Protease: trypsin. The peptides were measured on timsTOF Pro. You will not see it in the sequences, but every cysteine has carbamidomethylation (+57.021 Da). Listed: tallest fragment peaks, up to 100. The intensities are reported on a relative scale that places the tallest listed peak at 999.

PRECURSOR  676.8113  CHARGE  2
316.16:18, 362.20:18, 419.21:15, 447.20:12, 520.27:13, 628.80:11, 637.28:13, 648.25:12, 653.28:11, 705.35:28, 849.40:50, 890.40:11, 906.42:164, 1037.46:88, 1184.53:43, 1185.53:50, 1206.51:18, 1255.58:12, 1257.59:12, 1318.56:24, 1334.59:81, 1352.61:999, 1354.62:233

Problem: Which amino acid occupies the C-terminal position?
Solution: That is lysine (K).

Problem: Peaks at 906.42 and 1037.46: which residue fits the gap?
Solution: The gap equals 131.04 and corresponds to methionine (M), which has a residue mass of 131.04.

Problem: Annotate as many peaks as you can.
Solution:
p	1352.61
y10	906.42
y11	1037.46
y9	849.40
y12 iso1	1185.53
y12	1184.53
y7	705.35
y3	362.20
b3	316.16
b13	1206.51
a4	419.21
y5	520.27
b4	447.20
y13	1255.58

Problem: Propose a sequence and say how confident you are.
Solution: PAFMGGSANTGSQK
Chance of being right: 99%

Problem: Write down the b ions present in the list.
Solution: b3, b4 and b13.

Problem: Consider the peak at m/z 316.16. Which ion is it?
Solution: Peak at m/z 316.16, assigned b3: the first 3 residues (PAF), charge 1+.